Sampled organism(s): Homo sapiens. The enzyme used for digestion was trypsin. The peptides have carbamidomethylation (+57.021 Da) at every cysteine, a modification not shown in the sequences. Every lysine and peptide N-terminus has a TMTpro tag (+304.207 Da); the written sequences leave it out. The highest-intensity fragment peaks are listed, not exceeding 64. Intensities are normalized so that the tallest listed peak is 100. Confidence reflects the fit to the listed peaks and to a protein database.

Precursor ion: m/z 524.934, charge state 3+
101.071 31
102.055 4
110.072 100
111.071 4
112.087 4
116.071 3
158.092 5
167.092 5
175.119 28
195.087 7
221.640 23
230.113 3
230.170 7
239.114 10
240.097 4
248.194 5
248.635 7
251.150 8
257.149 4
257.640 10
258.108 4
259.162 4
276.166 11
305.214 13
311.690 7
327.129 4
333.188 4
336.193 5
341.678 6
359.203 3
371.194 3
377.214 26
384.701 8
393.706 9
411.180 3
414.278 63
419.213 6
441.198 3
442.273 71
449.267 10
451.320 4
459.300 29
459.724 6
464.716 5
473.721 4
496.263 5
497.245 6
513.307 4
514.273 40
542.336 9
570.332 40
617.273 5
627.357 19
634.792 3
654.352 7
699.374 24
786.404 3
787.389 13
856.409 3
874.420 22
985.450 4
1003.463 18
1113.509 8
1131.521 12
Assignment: HQESCLHTTR
P(correct): 99%
Other candidates: -
Modified residues: only the fixed ones
Elemental formula: C58[13C]7H106N20[15N]2O21S
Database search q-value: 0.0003
Source protein: RAB6A-GEF complex partner protein 2 (RGP1, Q92546)
Protein positions: 289-298
Taxon: Homo sapiens
Neutral mass: 1571.780 Da
Stretches of unproven order: none
Peak identities: 110.07 [imm(H)]; 442.27 [b1]; 414.28 [a1]; 570.33 [b2]; 514.27 [y4]; 101.07 [imm(Q)]; 175.12 [y1]; 377.21 [y3]; 699.37 [b3]; 221.64 [b1^2]; 874.42 [y7]; 627.36 [y5]; 1003.46 [y8]; 305.21 [cleaved tag]; 787.39 [y6]; 1131.52 [y9]; 276.17 [y2]; 257.64 [y4^2]; 239.11 [int(HT)]; 393.71 [b4^2]; 542.34 [a2]; 251.15 [int(LH)]; 384.70 [b4-H2O^2]; 1113.51 [y9-H2O]; 248.64 [y4-H2O^2]; 341.68 [b3-NH3^2]; 497.25 [y4-NH3]; 158.09 [y1-NH3]; 464.72 [b5-H2O^2]; 496.26 [y4-H2O]; 112.09 [imm(R-NH3)]; 102.06 [imm(E)]; 240.10 [int(QE-H2O)]; 985.45 [y8-H2O]; 258.11 [int(QE)]; 473.72 [b5^2]; 230.11 [int(QE-CO)]; 856.41 [y7-H2O]; 359.20 [y3-H2O]; 411.18 [int(CLH)]; 786.40 [b4]